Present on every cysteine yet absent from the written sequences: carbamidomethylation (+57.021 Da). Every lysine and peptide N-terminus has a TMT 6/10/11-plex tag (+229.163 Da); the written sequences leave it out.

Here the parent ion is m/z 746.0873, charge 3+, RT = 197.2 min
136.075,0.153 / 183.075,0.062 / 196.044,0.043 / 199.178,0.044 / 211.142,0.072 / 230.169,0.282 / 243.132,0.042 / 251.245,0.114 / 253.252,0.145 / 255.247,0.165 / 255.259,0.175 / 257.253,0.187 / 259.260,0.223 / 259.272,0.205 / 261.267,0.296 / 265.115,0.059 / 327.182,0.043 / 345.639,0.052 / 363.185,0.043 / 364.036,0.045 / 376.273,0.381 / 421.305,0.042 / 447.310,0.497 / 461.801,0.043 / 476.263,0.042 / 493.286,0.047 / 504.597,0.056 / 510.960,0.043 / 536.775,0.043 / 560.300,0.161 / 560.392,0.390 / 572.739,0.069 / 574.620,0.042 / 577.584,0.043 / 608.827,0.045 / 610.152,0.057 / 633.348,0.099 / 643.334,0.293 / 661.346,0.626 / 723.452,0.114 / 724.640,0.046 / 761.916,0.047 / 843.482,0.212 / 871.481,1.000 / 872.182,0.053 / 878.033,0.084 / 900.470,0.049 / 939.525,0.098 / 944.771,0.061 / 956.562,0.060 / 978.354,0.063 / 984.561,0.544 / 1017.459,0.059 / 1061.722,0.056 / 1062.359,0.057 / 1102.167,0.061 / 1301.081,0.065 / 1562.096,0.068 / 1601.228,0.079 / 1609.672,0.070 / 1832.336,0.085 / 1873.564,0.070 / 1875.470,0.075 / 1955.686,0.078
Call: WGSTPLLLEASEYLAK
P(correct): 0.99
Runners-up: none
Elemental formula: C99[13C]8H168N20[15N]2O29
Precursor error: -7.0 ppm
Backbone bonds with an ion: 9 of 15
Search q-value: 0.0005
Observed mass: 2235.240 Da
Fragment ions:
136.075,0.153 immonium Y / 183.075,0.062 ? / 196.044,0.043 ? / 199.178,0.044 ? / 211.142,0.072 PL internal / 230.169,0.282 whole tag / 243.132,0.042 LE internal / 251.245,0.114 ? / 253.252,0.145 ? / 255.247,0.165 ? / 255.259,0.175 ? / 257.253,0.187 ? / 259.260,0.223 ? / 259.272,0.205 ? / 261.267,0.296 ? / 265.115,0.059 ? / 327.182,0.043 ? / 345.639,0.052 ? / 363.185,0.043 ? / 364.036,0.045 ? / 376.273,0.381 y1 / 421.305,0.042 ? / 447.310,0.497 y2 / 461.801,0.043 ? / 476.263,0.042 ? / 493.286,0.047 ? / 504.597,0.056 ? / 510.960,0.043 ? / 536.775,0.043 ? / 560.300,0.161 b3 / 560.392,0.390 y3 / 572.739,0.069 ? / 574.620,0.042 ? / 577.584,0.043 ? / 608.827,0.045 ? / 610.152,0.057 ? / 633.348,0.099 a4 / 643.334,0.293 b4-H2O / 661.346,0.626 b4 / 723.452,0.114 y4 / 724.640,0.046 ? / 761.916,0.047 ? / 843.482,0.212 a6 / 871.481,1.000 b6 / 872.182,0.053 ? / 878.033,0.084 ? / 900.470,0.049 ? / 939.525,0.098 y6 / 944.771,0.061 ? / 956.562,0.060 ? / 978.354,0.063 ? / 984.561,0.544 b7 / 1017.459,0.059 ? / 1061.722,0.056 ? / 1062.359,0.057 ? / 1102.167,0.061 ? / 1301.081,0.065 ? / 1562.096,0.068 ? / 1601.228,0.079 ? / 1609.672,0.070 ? / 1832.336,0.085 ? / 1873.564,0.070 ? / 1875.470,0.075 ? / 1955.686,0.078 ?

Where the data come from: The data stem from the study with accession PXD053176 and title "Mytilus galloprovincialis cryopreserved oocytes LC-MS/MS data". Sample: Mytilus galloprovincialis. The digest was prepared with trypsin. Recorded on LTQ Orbitrap Elite.